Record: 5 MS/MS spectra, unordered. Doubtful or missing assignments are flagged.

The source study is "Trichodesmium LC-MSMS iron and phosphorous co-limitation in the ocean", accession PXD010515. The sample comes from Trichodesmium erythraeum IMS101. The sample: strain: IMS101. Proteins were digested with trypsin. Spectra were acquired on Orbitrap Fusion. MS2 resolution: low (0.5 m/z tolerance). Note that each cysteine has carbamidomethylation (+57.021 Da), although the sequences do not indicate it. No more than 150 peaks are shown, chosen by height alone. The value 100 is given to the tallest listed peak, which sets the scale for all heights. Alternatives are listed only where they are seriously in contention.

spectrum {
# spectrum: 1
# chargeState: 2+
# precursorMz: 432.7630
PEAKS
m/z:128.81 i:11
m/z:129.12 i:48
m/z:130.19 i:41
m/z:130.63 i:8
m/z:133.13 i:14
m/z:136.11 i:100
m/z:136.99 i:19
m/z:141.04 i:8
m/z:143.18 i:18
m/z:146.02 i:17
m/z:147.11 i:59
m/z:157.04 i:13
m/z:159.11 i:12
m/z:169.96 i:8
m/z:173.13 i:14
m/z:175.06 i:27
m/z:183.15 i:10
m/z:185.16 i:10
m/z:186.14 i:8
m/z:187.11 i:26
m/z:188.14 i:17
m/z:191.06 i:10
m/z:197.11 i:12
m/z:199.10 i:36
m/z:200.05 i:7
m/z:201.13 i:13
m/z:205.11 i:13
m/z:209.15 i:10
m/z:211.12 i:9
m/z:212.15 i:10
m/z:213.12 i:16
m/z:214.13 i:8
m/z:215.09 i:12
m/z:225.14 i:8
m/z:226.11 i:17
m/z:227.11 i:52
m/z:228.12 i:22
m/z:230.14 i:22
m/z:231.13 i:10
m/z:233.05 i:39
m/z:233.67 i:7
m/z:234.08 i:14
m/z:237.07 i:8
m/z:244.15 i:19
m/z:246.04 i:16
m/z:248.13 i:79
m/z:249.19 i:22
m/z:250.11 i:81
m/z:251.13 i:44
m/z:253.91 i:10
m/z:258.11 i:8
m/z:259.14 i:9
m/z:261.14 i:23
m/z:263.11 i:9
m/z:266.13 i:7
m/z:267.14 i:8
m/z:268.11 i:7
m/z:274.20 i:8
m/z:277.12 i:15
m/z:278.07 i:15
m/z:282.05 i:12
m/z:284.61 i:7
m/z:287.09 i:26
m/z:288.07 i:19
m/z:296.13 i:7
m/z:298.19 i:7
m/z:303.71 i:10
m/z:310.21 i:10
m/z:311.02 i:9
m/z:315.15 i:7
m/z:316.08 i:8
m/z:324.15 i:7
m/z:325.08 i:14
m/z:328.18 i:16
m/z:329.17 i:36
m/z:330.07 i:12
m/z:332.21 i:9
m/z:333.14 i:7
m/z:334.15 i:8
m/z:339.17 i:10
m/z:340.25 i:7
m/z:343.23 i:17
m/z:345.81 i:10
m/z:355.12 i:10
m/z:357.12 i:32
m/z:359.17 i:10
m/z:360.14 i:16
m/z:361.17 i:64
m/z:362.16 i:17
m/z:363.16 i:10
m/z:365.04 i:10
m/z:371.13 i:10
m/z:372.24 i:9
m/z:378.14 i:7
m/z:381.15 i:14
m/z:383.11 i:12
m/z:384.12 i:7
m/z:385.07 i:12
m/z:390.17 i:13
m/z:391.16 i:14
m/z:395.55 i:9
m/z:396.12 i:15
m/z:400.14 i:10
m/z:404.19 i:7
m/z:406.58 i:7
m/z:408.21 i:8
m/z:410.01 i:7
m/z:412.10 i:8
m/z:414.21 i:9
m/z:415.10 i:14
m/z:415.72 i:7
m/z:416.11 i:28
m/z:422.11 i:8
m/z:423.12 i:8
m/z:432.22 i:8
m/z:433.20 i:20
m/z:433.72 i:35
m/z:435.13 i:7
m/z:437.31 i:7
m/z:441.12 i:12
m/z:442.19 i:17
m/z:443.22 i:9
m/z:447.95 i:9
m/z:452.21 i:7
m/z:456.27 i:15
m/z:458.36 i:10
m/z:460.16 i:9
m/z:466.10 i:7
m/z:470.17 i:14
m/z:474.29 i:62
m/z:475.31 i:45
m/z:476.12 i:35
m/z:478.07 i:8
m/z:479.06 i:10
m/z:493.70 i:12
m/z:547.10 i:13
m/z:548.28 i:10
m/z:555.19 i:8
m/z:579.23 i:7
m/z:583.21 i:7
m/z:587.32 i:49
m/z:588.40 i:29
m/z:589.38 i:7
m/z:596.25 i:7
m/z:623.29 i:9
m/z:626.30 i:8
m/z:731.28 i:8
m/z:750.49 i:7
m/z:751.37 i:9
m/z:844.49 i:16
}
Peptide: NYLLLTK 0.75; else other 0.25
Explained peaks:
y1-18 129.12
Y immonium 136.11
y1 147.11
y2-18 230.14
y2 248.13
a2 250.11
b2-17 261.14
b2 278.07
y3-18 343.23
y3 361.17
y3 M+1 362.16
b3 391.16
y4 474.29
y5 587.32
y6 750.49

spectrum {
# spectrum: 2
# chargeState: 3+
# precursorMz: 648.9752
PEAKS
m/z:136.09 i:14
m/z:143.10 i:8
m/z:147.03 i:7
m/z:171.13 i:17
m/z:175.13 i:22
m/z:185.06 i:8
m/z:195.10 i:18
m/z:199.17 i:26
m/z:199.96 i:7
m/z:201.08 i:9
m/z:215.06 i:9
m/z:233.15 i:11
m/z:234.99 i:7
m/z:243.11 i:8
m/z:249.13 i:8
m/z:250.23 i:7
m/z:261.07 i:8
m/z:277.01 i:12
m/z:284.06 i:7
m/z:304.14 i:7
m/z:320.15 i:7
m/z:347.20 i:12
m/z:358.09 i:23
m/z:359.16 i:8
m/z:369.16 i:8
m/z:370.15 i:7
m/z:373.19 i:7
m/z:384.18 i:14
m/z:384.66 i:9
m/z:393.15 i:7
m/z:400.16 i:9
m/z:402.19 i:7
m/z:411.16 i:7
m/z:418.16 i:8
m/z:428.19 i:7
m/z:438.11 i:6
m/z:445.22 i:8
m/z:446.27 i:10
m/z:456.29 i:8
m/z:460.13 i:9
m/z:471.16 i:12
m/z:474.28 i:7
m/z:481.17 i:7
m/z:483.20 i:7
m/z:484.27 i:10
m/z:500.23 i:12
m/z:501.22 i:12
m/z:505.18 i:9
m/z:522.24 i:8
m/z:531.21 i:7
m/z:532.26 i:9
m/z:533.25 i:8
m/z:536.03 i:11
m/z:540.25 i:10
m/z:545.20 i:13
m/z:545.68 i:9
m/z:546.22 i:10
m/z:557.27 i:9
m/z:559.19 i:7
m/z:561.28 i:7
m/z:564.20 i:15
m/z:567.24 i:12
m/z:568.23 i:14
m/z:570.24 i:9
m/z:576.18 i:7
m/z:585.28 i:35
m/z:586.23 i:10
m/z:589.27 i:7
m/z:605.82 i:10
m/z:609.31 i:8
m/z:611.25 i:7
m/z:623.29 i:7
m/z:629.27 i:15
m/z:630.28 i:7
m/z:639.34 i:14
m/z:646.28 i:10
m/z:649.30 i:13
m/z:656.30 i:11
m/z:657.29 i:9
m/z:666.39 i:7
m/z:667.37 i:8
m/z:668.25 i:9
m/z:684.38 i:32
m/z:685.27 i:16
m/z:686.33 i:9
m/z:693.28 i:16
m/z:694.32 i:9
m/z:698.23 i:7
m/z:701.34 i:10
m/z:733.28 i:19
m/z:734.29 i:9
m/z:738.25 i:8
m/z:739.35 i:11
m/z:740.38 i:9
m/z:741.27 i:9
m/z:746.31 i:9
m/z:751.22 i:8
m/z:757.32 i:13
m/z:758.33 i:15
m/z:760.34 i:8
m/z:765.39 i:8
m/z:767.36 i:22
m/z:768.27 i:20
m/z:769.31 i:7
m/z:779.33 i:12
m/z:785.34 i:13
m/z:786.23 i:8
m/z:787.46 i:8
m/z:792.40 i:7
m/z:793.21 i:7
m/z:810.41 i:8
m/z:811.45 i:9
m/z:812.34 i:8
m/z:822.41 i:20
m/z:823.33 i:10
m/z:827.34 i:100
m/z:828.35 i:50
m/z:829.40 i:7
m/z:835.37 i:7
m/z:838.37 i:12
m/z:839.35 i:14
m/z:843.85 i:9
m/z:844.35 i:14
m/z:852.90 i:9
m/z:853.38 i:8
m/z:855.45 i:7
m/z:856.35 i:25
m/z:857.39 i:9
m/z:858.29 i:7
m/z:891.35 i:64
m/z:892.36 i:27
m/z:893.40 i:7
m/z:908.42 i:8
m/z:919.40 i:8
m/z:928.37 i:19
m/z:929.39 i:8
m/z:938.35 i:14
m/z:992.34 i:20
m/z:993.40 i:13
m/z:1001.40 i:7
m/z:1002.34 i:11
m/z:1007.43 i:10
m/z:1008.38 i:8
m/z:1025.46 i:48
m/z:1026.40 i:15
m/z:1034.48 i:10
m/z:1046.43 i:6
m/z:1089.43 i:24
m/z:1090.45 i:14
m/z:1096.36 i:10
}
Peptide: none found

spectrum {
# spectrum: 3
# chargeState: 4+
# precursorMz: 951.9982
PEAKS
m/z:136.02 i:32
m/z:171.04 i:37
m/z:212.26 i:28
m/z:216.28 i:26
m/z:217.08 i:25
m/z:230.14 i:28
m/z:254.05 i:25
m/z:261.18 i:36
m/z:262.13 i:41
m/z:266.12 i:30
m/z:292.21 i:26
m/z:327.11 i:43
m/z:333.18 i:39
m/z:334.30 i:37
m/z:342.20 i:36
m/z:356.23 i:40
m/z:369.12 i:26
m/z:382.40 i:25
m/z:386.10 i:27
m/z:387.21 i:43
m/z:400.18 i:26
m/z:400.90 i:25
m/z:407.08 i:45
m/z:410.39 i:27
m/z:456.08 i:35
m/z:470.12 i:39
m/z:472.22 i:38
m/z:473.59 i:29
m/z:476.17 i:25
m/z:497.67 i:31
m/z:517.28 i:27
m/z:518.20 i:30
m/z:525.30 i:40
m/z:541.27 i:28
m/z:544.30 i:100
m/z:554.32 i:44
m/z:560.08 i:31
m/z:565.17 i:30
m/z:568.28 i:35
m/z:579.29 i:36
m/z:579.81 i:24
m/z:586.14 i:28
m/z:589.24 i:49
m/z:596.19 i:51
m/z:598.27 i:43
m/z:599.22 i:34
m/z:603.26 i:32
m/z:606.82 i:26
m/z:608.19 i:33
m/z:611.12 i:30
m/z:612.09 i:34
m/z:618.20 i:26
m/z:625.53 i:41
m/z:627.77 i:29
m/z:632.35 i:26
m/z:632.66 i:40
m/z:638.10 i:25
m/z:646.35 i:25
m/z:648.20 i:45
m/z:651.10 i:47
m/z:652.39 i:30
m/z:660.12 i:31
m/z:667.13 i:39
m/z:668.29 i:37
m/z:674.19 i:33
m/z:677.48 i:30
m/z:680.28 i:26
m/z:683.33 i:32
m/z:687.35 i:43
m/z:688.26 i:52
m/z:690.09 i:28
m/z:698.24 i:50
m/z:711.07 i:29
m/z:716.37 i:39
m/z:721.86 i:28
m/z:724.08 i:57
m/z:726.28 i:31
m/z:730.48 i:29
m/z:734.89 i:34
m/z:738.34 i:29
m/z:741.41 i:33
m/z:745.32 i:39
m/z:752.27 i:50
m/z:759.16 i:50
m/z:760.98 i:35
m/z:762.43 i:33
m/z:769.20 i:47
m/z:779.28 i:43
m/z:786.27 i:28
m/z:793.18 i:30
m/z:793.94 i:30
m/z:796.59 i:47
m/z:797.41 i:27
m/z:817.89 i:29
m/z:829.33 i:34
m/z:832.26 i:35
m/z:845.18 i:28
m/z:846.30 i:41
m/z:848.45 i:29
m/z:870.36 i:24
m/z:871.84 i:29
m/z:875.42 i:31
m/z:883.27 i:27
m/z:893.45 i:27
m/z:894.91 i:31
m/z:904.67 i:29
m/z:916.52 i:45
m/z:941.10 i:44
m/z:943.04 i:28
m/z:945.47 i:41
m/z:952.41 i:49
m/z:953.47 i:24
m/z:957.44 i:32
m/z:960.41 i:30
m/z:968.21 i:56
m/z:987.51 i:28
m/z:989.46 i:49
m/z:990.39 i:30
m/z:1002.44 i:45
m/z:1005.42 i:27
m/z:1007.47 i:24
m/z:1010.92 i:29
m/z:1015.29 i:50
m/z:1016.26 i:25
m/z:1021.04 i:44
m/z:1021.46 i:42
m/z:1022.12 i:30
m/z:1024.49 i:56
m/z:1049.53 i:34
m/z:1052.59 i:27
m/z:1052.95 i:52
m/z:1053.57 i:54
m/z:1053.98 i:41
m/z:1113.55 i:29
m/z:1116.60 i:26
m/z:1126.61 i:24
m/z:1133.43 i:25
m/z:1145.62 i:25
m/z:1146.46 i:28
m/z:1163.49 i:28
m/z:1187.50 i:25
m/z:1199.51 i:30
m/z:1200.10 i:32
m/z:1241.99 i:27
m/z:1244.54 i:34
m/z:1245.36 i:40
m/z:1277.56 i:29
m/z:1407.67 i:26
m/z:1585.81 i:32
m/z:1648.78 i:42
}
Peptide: no reliable match

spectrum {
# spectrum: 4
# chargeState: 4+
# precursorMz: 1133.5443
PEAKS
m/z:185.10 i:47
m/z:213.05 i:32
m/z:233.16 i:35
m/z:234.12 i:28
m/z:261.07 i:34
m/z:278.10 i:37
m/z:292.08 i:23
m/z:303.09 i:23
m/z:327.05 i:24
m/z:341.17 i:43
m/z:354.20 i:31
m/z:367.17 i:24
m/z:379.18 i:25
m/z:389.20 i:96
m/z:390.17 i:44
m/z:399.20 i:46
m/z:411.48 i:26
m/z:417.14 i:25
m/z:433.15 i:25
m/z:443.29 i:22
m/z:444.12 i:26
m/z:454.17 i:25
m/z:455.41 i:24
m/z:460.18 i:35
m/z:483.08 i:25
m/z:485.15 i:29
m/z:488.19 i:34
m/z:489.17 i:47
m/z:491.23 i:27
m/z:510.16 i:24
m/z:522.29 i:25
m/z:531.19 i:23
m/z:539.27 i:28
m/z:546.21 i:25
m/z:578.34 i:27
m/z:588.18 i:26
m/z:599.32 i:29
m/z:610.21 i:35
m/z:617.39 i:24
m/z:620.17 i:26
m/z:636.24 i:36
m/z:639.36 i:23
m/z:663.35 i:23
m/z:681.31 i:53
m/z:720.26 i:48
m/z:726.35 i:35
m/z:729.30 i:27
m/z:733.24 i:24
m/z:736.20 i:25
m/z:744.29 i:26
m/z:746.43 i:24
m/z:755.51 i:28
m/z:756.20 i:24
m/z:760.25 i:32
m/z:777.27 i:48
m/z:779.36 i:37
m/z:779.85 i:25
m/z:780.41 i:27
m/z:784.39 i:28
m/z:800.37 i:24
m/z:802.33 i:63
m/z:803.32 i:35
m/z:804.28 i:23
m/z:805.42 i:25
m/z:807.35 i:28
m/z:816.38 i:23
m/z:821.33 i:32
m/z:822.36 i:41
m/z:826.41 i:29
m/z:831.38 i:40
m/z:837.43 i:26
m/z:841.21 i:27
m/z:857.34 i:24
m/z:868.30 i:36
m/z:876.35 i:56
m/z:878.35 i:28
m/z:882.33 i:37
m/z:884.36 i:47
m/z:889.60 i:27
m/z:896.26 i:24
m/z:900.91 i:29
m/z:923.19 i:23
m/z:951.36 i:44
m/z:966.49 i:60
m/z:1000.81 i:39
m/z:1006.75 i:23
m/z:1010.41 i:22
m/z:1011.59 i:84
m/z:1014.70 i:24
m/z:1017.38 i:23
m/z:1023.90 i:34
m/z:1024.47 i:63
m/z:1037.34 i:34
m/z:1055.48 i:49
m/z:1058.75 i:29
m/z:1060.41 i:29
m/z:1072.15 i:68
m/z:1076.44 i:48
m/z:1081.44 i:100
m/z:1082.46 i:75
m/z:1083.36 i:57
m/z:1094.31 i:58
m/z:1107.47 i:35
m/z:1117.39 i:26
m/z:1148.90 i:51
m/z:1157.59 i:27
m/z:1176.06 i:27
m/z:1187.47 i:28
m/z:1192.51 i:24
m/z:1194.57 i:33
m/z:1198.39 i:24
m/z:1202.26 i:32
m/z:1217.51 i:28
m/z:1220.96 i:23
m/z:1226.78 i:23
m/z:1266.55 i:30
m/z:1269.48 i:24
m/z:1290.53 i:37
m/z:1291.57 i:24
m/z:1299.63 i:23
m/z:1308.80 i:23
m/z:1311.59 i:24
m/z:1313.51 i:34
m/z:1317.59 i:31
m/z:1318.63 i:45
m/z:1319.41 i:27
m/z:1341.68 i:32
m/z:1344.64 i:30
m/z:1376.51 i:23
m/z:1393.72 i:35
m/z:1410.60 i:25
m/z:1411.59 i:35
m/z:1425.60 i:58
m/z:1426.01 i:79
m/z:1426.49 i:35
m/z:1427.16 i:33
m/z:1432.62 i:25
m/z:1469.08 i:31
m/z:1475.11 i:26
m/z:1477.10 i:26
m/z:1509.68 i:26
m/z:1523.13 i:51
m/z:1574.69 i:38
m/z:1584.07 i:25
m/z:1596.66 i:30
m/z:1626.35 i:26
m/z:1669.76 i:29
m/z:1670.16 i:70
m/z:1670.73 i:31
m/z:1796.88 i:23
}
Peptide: none found

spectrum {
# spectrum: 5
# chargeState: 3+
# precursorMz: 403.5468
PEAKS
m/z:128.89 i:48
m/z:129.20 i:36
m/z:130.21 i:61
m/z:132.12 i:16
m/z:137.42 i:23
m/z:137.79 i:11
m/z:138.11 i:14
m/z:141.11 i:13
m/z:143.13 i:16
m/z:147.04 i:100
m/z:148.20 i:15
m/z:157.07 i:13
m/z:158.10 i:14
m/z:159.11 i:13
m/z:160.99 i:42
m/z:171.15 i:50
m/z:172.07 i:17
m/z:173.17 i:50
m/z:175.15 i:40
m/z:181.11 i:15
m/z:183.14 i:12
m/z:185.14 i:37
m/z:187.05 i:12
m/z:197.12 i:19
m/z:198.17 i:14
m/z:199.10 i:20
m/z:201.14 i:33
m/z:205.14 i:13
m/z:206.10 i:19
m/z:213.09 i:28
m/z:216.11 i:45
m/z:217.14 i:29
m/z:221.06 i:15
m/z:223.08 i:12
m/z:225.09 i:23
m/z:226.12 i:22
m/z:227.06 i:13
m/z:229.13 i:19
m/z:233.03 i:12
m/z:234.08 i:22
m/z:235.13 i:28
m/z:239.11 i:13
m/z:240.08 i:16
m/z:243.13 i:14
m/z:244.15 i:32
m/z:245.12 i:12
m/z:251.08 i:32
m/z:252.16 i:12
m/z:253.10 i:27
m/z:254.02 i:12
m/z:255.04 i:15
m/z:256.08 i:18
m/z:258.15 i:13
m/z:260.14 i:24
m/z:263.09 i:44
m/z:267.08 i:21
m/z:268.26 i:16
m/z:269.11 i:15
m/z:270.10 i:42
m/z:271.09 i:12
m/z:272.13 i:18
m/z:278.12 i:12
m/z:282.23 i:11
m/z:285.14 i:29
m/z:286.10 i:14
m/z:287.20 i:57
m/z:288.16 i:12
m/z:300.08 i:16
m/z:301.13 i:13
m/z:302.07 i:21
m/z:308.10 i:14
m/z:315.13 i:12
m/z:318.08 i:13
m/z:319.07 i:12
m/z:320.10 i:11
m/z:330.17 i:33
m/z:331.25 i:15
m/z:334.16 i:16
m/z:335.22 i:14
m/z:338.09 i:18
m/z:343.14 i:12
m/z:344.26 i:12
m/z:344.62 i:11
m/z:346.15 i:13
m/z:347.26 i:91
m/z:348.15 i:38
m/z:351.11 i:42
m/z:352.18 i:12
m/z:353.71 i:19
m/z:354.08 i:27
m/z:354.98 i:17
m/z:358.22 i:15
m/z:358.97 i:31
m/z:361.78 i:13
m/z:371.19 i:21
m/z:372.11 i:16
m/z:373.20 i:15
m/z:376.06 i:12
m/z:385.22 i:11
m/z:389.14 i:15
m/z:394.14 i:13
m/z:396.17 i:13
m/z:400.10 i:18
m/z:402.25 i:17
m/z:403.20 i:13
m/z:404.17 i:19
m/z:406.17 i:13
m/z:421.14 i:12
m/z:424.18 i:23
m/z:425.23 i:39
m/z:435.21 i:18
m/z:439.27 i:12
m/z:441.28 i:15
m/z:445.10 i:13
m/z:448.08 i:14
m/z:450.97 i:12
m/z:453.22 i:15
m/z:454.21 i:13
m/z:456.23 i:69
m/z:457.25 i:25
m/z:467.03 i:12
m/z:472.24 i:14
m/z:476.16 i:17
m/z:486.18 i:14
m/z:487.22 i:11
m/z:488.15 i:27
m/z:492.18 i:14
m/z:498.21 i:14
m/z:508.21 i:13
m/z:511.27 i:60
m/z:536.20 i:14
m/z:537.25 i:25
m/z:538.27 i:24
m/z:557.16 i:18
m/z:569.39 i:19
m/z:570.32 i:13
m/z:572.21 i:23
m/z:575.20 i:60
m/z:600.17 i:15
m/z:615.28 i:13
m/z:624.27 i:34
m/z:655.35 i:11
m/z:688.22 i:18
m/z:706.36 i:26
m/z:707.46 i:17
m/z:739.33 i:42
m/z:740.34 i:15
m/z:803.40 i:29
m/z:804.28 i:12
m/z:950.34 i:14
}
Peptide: unknown